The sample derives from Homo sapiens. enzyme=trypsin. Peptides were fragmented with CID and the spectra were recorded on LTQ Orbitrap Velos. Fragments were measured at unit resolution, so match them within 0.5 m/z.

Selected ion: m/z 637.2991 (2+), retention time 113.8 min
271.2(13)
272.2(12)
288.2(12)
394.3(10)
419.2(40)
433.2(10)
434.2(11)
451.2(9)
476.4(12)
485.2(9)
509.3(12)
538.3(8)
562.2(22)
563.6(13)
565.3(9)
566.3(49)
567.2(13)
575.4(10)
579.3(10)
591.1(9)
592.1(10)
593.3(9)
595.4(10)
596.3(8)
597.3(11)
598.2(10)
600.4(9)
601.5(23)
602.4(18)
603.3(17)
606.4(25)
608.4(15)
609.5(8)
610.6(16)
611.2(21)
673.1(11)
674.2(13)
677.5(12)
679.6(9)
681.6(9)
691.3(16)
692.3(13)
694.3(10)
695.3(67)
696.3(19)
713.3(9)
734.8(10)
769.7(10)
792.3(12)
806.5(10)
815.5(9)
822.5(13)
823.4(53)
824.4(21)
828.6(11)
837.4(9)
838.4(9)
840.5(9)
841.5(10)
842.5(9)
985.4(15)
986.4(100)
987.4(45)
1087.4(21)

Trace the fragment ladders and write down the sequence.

Since the precursor at m/z 637.2991 has charge 2+, its neutral mass is 1272.584 Da.

Starting from water plus a proton (19.018), the y series reads from the C-terminus:
y2 272.2: +253.2 = a mass that would fit P + R
y3 419.2: +147.0 = F
y4 566.3: +147.1 = F
y5 695.3: +129.0 = E
y6 823.4: +128.1 = K/Q
y7 986.4: +163.0 = Y
y8 1087.4: +101.0 = T
Whole peptide (MH+) minus the last y ion: 186.2 = W

Stepping through the b ions from the N-terminus, beginning from a proton (1.007):
b2 288.2: +287.2 = a mass that would fit M + R, or T + W
b3 451.2: +163.0 = Y
b4 579.3: +128.1 = K/Q

Sequence with mass gaps: WTY(K/Q)EFF<gap 253.2>.

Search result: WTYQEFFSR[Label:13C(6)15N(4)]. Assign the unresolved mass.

The gap of 253.2 is SR[Label:13C(6)15N(4)], calculated 253.141.
Whole peptide: calculated 1272.580 Da, measured 1272.584.

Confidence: near certain
Assignments: 272.2 (y2), 419.2 (y3), 566.3 (y4), 695.3 (y5), 823.4 (y6), 986.4 (y7), 1087.4 (y8), 288.2 (b2), 451.2 (b3), 579.3 (b4), 433.2 (b3-H2O), 562.2 (b4-NH3), 691.3 (b5-NH3), 837.4 (b6-H2O), 985.4 (b7-NH3), 567.2 (y4 iso1), 696.3 (y5 iso1), 824.4 (y6 iso1), 987.4 (y7 iso1)